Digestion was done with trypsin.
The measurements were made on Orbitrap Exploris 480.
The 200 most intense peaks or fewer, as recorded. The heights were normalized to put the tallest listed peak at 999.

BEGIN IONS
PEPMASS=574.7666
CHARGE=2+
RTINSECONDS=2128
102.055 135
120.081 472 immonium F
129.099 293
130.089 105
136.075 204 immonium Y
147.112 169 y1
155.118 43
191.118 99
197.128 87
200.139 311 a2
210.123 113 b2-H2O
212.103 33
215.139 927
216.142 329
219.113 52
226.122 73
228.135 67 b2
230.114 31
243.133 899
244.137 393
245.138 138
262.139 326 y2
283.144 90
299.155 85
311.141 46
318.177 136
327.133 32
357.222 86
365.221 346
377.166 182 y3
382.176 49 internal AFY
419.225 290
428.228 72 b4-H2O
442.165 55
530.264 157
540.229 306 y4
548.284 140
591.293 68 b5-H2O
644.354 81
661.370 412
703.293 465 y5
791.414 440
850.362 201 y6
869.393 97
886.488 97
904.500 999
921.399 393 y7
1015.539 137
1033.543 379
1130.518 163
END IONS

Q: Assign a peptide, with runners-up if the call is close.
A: QVAFYYDDK
Estimated confidence: 99%

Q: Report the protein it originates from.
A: Guanylate cyclase (EOD39_8564, A0A662YZ26, Acipenser ruthenus), residues 2363 to 2371; number of other genes with the same peptide: 1.

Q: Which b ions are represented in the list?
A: b2.

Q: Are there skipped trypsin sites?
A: Count: 0.

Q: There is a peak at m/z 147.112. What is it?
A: mz=147.112; ion=y1; description=the last residue (K), charge 1+